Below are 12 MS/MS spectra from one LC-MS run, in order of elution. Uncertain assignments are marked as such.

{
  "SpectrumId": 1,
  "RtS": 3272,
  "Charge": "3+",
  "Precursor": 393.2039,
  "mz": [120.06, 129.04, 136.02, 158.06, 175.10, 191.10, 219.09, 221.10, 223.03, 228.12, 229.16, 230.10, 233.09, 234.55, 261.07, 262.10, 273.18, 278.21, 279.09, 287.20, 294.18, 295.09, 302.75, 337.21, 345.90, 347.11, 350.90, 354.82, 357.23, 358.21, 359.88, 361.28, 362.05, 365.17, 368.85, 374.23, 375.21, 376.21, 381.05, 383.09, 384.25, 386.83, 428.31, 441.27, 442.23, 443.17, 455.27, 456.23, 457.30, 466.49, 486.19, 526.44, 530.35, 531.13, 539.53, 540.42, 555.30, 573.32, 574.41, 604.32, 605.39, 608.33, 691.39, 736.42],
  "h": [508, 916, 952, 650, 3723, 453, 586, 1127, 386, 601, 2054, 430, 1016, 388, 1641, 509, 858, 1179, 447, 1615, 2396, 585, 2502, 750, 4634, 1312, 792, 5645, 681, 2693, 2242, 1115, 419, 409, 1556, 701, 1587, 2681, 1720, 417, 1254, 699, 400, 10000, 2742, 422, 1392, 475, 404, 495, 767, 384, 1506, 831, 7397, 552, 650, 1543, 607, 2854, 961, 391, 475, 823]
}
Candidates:
  VKEESYFFK selected as M+1 (confidence 99%)
Identified fragments: 294.18 [y2], 441.27 [y3], 221.10 [y3++], 604.32 [y4], 302.75 [y4++], 691.39 [y5], 345.90 [y5++], 539.53 [y8++], 228.12 [b2], 357.23 [b3], 486.19 [b4], 573.32 [b5], 287.20 [b5++], 736.42 [b6], 368.85 [b6++], 129.04 [y1-H2O], 555.30 [b5-H2O], 278.21 [b5-H2O++], 359.88 [b6-H2O++ or y8+++], 120.06 [Imm-F], 136.02 [Imm-Y], 574.41 [b5 isotope], 605.39 [y4 isotope]

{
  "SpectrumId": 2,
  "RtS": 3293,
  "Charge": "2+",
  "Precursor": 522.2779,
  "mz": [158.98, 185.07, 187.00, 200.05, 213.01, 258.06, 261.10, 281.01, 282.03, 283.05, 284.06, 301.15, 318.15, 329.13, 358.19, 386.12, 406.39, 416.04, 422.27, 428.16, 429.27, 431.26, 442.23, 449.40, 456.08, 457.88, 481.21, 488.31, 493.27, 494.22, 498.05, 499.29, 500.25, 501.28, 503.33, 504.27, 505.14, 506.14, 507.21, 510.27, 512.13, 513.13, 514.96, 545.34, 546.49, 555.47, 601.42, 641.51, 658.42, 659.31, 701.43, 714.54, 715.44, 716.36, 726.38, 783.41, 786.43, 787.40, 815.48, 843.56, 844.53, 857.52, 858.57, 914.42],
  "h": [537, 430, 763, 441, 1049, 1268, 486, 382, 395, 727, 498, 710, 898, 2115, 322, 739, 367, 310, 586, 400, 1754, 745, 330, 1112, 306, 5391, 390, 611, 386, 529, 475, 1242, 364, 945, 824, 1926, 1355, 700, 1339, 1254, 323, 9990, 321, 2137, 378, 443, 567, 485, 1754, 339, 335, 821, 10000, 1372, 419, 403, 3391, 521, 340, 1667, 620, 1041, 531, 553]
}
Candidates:
  N[+0.9840]AAAGLNLGGGK (confidence 99%)
Identified fragments: 261.10 [y3], 318.15 [y4], 431.26 [y5], 545.34 [y6], 658.42 [y7], 715.44 [y8], 786.43 [y9], 857.52 [y10], 429.27 [y10++], 187.00 [b2], 258.06 [b3], 329.13 [b4], 386.12 [b5], 499.29 [b6], 726.38 [b8], 783.41 [b9], 481.21 [b6-H2O], 158.98 [a2], 513.13 [parent-H2O++], 500.25 [b6 isotope], 546.49 [y6 isotope], 659.31 [y7 isotope], 716.36 [y8 isotope], 787.40 [y9 isotope], 858.57 [y10 isotope]

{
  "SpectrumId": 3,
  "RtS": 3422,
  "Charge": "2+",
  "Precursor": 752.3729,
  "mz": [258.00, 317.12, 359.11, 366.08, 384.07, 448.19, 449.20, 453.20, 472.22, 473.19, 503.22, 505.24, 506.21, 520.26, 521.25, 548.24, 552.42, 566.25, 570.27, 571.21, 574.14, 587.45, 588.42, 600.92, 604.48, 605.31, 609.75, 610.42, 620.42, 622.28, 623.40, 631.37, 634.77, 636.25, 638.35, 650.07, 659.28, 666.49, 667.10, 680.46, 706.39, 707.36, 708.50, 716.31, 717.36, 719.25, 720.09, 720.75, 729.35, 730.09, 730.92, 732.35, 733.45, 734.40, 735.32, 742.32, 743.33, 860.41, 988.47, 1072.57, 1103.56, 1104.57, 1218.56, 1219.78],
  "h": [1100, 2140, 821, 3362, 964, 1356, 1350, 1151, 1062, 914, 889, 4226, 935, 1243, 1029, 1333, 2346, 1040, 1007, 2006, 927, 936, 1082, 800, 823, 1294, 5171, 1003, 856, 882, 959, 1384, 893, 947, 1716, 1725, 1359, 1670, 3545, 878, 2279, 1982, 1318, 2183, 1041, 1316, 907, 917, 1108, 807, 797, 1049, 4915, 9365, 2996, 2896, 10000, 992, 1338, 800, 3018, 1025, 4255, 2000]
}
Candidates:
  WVN[+0.9840]DKNDELLEK (confidence 99%)
Identified fragments: 631.37 [y5], 860.41 [y7], 988.47 [y8], 1103.56 [y9], 552.42 [y9++], 1218.56 [y10], 609.75 [y10++], 659.28 [y11++], 729.35 [y6-NH3], 384.07 [b3-NH3], 258.00 [a2 or y2-H2O], 743.33 [parent-H2O++], 1104.57 [y9 isotope]

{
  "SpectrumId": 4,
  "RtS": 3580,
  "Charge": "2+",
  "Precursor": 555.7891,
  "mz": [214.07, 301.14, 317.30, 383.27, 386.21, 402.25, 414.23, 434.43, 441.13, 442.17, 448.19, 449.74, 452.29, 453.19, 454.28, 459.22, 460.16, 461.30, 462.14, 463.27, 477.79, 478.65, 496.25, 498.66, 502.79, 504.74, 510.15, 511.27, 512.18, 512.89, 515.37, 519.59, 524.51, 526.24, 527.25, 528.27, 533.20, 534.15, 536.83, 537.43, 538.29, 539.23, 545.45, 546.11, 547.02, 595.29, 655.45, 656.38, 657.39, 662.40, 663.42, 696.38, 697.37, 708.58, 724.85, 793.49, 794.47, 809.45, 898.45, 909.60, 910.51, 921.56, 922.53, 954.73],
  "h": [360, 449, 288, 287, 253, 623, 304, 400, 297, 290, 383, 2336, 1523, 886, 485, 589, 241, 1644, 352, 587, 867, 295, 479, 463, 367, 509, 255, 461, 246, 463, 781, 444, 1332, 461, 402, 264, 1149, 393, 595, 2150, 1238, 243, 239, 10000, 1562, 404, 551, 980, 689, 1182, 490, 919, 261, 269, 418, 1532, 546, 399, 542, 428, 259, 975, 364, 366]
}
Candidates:
  TSQMFITGPK selected as M+1 (confidence 99%)
Identified fragments: 301.14 [y3], 402.25 [y4], 515.37 [y5], 662.40 [y6], 793.49 [y7], 921.56 [y8], 461.30 [y8++], 317.30 [b3], 448.19 [b4], 595.29 [b5], 809.45 [b7], 452.29 [y8-H2O++], 546.11 [parent-H2O++], 663.42 [y6 isotope], 794.47 [y7 isotope], 922.53 [y8 isotope]

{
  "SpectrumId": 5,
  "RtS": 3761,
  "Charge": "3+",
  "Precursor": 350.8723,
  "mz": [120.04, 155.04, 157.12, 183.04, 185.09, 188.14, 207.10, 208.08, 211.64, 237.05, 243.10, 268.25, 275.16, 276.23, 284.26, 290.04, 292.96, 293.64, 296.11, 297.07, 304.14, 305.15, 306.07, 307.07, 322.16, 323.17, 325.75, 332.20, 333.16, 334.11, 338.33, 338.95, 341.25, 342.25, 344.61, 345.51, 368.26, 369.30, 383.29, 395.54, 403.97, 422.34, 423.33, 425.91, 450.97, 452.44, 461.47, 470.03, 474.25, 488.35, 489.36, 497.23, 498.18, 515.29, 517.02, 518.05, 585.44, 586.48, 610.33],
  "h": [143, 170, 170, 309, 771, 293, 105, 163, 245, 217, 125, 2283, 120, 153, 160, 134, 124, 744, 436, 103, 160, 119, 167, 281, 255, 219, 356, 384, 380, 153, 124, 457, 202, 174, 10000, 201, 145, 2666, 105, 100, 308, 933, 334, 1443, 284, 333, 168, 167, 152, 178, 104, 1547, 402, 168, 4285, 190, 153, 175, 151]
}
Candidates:
  QALSDIFKK selected as M+1 (confidence 99%)
Identified fragments: 422.34 [y3], 268.25 [y4++], 325.75 [y5++], 369.30 [y6++], 425.91 [y7++], 183.04 [b2-NH3], 296.11 [b3-NH3], 497.23 [b5-H2O], 344.61 [parent-H2O+++], 423.33 [y3 isotope], 498.18 [b5-H2O isotope]

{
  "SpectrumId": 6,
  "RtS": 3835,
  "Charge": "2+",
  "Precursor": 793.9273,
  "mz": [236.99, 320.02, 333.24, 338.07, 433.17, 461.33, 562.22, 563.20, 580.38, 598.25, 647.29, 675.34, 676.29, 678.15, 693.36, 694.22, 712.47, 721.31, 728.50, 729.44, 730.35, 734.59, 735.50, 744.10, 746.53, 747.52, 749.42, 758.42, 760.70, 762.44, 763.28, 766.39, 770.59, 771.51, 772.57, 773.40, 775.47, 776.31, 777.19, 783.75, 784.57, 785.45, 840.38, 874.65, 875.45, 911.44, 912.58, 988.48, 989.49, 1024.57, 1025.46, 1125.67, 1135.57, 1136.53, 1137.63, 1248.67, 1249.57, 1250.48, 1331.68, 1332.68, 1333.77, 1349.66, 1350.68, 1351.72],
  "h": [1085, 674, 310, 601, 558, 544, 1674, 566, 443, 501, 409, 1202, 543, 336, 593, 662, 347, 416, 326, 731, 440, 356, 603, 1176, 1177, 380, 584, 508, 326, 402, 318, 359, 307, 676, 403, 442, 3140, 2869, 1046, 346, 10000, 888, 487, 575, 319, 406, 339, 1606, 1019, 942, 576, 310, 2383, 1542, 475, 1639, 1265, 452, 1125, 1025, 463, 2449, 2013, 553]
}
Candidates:
  VHTIFNQALTQTGR selected as M+1 (confidence 99%)
Identified fragments: 333.24 [y3], 461.33 [y4], 562.22 [y5], 675.34 [y6], 746.53 [y7], 988.48 [y9], 1135.57 [y10], 1248.67 [y11], 1349.66 [y12], 744.10 [y13++], 236.99 [b2], 338.07 [b3], 598.25 [b5], 712.47 [b6], 840.38 [b7], 911.44 [b8], 1024.57 [b9], 1125.67 [b10], 729.44 [y7-NH3], 1331.68 [y12-H2O], 433.17 [b4-H2O], 580.38 [b5-H2O], 784.57 [parent-H2O++], 563.20 [y5 isotope], 676.29 [y6 isotope], 730.35 [y7-NH3 isotope], 747.52 [y7 isotope], 989.49 [y9 isotope], 1025.46 [b9 isotope], 1136.53 [y10 isotope], 1249.57 [y11 isotope], 1350.68 [y12 isotope]

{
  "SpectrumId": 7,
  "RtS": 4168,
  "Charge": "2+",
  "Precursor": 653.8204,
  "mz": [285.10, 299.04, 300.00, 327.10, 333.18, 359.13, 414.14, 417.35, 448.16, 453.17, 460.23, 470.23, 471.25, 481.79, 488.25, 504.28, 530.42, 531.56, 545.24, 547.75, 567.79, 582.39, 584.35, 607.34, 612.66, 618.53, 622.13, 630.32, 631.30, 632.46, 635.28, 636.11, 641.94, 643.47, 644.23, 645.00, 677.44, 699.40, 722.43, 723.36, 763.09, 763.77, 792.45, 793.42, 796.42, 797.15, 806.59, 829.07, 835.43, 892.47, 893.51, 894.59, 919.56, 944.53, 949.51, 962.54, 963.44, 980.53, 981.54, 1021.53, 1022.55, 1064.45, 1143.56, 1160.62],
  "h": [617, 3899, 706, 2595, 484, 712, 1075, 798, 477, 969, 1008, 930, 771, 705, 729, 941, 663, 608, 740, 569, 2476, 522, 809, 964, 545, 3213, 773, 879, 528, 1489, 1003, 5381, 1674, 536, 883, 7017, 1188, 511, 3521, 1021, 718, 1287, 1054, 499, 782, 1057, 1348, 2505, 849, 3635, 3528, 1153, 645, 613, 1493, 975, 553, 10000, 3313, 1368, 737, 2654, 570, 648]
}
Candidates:
  YYSTDFIQAAK (confidence 99%)
Identified fragments: 417.35 [y4], 530.42 [y5], 677.44 [y6], 792.45 [y7], 893.51 [y8], 980.53 [y9], 327.10 [b2], 414.14 [b3], 630.32 [b5], 1160.62 [b10], 962.54 [y9-H2O], 481.79 [y9-H2O++], 299.04 [a2], 645.00 [parent-H2O++], 793.42 [y7 isotope], 894.59 [y8 isotope], 981.54 [y9 isotope]

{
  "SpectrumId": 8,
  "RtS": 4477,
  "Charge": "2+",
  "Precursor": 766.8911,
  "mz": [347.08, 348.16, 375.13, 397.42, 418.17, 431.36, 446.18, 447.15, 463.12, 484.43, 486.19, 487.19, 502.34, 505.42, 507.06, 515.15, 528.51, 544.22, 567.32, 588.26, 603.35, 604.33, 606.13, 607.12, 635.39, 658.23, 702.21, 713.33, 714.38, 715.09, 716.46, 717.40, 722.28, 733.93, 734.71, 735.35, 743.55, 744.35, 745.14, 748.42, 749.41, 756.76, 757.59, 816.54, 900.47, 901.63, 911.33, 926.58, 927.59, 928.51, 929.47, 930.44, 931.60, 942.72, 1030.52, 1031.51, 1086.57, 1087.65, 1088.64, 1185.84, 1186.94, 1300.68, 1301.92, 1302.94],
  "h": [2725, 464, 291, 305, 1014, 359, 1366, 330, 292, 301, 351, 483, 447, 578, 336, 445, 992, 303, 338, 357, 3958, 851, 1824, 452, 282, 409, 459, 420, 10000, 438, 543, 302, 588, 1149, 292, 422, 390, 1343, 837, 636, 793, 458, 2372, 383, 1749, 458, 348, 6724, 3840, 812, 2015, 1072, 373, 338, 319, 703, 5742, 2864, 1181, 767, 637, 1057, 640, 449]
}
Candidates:
  C[+57.0215]ADVC[+57.0215]PLITANVAK selected as M+1 (confidence 90%)
Identified fragments: 431.36 [y4], 502.34 [y5], 603.35 [y6], 716.46 [y7], 926.58 [y9], 1086.57 [y10], 1300.68 [y12], 347.08 [b3], 446.18 [b4], 606.13 [b5], 929.47 [b8], 1030.52 [b9], 588.26 [b5-H2O], 911.33 [b8-H2O], 418.17 [a4], 757.59 [parent-H2O++], 447.15 [b4 isotope], 604.33 [y6 isotope], 607.12 [b5 isotope], 717.40 [y7 isotope], 927.59 [y9 isotope], 930.44 [b8 isotope], 1087.65 [y10 isotope]

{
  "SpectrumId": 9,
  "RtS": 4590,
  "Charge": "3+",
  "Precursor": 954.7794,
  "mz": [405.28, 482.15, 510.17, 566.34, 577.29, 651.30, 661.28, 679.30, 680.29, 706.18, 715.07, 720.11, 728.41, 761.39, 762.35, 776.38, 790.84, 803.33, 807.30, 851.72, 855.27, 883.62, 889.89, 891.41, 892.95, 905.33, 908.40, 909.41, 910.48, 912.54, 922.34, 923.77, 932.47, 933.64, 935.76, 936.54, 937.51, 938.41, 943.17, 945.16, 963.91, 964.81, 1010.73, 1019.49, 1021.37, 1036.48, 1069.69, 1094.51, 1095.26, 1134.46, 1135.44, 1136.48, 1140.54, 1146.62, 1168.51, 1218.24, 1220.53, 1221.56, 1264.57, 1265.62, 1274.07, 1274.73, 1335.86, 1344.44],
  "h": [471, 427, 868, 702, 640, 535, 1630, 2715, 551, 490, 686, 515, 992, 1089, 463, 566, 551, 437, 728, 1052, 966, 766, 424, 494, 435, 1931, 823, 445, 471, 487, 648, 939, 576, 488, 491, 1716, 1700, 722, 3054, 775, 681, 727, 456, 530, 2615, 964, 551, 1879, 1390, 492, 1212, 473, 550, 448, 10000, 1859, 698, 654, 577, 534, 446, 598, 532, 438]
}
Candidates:
  QGELVFFNPQHYHEVQTTEGDTER selected as M+1 (confidence 80%)
  QGELVFFN[+0.9840]PQHYHEVQTTEGDTER (confidence 20%)
A deamidated peptide is hard to tell from a heavier isotope of the unmodified one.
Identified fragments, assuming the first: 405.28 [y3], 577.29 [y5], 706.18 [y6], 807.30 [y7], 908.40 [y8], 1036.48 [y9], 1135.44 [y10], 1264.57 [y11], 851.72 [y14++], 963.91 [y16++], 1021.37 [y17++], 1094.51 [y18++], 1168.51 [y19++], 1274.07 [y21++], 510.17 [b5-NH3], 803.33 [b7-H2O], 855.27 [b14-H2O++ or b14-NH3++], 909.41 [y8 isotope], 1136.48 [y10 isotope], 1265.62 [y11 isotope]

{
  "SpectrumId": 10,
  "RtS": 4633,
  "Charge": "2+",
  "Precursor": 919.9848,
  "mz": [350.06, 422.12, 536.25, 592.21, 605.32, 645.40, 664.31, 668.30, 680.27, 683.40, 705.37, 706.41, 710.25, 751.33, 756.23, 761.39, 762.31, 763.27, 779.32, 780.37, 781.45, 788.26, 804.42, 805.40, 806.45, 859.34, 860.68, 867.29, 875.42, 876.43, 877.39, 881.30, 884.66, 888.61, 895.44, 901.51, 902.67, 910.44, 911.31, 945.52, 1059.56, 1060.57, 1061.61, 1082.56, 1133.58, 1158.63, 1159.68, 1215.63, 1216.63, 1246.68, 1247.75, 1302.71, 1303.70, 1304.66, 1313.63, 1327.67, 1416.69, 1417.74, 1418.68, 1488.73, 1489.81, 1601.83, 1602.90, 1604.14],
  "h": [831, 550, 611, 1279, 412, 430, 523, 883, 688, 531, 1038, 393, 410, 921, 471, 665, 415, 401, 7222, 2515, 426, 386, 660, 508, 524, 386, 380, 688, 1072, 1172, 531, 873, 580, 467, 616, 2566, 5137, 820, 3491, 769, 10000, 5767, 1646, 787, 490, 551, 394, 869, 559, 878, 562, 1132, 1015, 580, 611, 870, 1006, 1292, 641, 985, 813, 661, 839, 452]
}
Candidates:
  VHIAN[+0.9840]SGVPSAVIGIC[+57.0215]SR selected as M+1 (confidence 90%)
Identified fragments: 422.12 [y3], 592.21 [y5], 705.37 [y6], 804.42 [y7], 875.42 [y8], 1059.56 [y10], 1158.63 [y11], 1215.63 [y12], 1302.71 [y13], 1417.74 [y14], 1488.73 [y15], 1601.83 [y16], 350.06 [b3], 536.25 [b5], 680.27 [b7], 779.32 [b8], 876.43 [b9], 1133.58 [b12], 1246.68 [b13], 1303.70 [b14], 1416.69 [b15], 605.32 [b6-H2O], 761.39 [b8-H2O], 859.34 [b9-NH3], 751.33 [a8], 910.44 [parent-H2O++], 911.31 [parent-NH3++], 706.41 [y6 isotope], 780.37 [b8 isotope], 877.39 [b9 isotope], 1060.57 [y10 isotope], 1159.68 [y11 isotope], 1216.63 [y12 isotope], 1247.75 [b13 isotope], 1304.66 [b14 isotope], 1418.68 [y14 isotope], 1489.81 [y15 isotope]

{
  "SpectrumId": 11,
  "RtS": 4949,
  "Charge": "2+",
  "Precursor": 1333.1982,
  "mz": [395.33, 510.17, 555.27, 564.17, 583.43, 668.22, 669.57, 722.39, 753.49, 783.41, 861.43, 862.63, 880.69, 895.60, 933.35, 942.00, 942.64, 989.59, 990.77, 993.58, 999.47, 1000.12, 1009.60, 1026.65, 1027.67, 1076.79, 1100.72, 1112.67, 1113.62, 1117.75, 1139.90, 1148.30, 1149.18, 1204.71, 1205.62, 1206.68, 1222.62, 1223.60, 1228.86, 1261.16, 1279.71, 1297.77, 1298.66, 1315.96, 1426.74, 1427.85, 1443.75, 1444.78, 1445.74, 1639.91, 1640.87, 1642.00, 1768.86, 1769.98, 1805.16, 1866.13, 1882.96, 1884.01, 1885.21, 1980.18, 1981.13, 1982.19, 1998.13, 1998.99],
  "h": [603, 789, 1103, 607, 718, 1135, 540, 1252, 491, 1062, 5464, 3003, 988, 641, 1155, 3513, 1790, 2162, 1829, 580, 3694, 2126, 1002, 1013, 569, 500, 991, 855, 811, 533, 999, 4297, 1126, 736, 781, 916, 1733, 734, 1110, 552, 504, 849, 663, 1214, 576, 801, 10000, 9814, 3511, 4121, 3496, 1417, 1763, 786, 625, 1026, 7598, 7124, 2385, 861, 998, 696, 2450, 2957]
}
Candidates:
  AALDALLN[+0.9840]NEPVPTQQKPSIGC[+57.0215]SIK (confidence 95%)
Identified fragments: 564.17 [y5], 861.43 [y8], 989.59 [y9], 1117.75 [y10], 1443.75 [y13], 722.39 [y13++], 1639.91 [y15], 1768.86 [y16], 1882.96 [y17], 942.00 [y17++], 1998.13 [y18], 999.47 [y18++], 1112.67 [y20++], 1148.30 [y21++], 1297.77 [y24++], 555.27 [b6], 668.22 [b7], 783.41 [b8], 1026.65 [b10], 1222.62 [b12], 1426.74 [y13-NH3], 1009.60 [b10-NH3], 1204.71 [b12-H2O], 862.63 [y8 isotope], 1027.67 [b10 isotope], 1223.60 [b12 isotope], 1444.78 [y13 isotope], 1640.87 [y15 isotope], 1769.98 [y16 isotope], 1884.01 [y17 isotope], 1998.99 [y18 isotope]

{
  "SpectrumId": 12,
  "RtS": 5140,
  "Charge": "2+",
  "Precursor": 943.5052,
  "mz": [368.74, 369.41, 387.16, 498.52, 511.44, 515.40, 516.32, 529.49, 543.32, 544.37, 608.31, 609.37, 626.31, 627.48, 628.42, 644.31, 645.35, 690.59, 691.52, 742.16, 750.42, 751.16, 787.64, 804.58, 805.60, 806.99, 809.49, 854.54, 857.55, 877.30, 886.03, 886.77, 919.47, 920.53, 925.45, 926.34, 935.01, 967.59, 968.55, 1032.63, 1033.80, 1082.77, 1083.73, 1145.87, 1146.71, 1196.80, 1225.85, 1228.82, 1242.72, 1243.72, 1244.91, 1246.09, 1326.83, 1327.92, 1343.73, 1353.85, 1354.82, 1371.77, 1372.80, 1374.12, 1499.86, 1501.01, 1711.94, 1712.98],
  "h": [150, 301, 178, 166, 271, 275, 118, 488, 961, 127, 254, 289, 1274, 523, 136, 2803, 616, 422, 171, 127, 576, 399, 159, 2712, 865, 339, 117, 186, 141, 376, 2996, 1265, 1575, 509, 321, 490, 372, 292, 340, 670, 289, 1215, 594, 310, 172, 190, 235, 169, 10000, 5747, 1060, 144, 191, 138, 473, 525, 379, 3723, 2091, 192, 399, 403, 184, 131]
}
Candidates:
  DGTLKEPLLN[+0.9840]NFPSIAR (confidence 95%)
Identified fragments: 543.32 [y5], 690.59 [y6], 804.58 [y7], 919.47 [y8], 1032.63 [y9], 1242.72 [y11], 1371.77 [y12], 750.42 [y13++], 806.99 [y14++], 886.03 [y16++], 515.40 [b5], 644.31 [b6], 854.54 [b8], 967.59 [b9], 1082.77 [b10], 1343.73 [b12], 1711.94 [b16], 1225.85 [y11-NH3], 1353.85 [y12-H2O], 626.31 [b6-H2O], 516.32 [b5 isotope], 544.37 [y5 isotope], 645.35 [b6 isotope], 691.52 [y6 isotope], 805.60 [y7 isotope], 920.53 [y8 isotope], 1033.80 [y9 isotope], 1083.73 [b10 isotope], 1243.72 [y11 isotope], 1372.80 [y12 isotope], 1712.98 [b16 isotope]

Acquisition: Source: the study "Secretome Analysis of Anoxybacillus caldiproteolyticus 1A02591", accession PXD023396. Organism(s): Thermaerobacillus caldiproteolyticus. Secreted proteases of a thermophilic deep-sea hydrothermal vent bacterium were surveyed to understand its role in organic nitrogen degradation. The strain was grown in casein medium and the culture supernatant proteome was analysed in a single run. Experimental condition: strain: 1A02591; material: culture supernatant (secretome); medium: casein medium (0.3% casein, 0.2% yeast extract, artificial seawater, pH 7.5); time: 12 h growth at 55°C; extract: TCA/acetone precipitated proteins, trypsin digest; genome: JAEILW000000000. Digestion: trypsin. The instrument was LTQ Orbitrap Elite, and the fragmentation method was CID. Fragment m/z values are accurate only to about 0.5.